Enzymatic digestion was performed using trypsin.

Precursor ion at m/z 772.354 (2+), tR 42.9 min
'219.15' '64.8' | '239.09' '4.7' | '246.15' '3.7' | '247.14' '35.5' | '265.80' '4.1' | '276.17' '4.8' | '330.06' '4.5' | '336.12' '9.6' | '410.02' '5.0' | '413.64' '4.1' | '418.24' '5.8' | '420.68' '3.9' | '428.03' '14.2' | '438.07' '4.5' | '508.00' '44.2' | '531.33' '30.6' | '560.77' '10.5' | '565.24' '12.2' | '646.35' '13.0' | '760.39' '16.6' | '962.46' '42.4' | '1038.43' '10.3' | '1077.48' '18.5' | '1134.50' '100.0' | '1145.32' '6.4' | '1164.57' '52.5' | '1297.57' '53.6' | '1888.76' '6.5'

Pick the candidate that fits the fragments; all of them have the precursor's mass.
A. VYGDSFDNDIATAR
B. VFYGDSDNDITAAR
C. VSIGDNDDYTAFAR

Which one? B, VFYGDSDNDITAAR.

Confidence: confident, 99%
Fragment annotation:
1134.50  y(11)
219.15  a(2)
1297.57  y(12)
962.46  y(9)
247.14  b(2)
531.33  y(5)
1077.48  y(10)
760.39  y(7)
646.35  y(6)
336.12  internal YGD
418.24  y(4)
246.15  y(2)